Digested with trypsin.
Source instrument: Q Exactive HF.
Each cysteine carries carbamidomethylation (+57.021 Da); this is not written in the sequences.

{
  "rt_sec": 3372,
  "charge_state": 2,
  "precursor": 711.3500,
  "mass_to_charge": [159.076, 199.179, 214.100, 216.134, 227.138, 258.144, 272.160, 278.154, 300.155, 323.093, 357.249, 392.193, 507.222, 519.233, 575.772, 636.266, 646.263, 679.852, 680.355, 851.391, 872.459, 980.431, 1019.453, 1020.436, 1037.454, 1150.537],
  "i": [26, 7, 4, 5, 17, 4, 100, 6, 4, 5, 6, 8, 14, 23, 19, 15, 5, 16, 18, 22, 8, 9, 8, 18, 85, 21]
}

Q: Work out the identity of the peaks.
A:
mz,ion
159.076,b2
216.134,SK internal
258.144,KE internal
272.160,b3
278.154,y2
300.155,IGE internal
392.193,y3
507.222,y4
519.233,y9(2+)
575.772,y10(2+)
636.266,y5
851.391,y7
980.431,y8
1019.453,y9-H2O
1020.436,y9-NH3
1037.454,y9
1150.537,y10

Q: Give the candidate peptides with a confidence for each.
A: TGLIGESKEDNMK
Posterior probability: 99%

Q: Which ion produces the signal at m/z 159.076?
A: The identity of the m/z 159.076 peak is b2: the first 2 residues (TG), charge 1+.

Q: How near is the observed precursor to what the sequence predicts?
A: Using the theoretical m/z of 711.3507, one obtains an error of -0.9 ppm.

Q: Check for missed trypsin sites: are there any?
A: 1, after K8.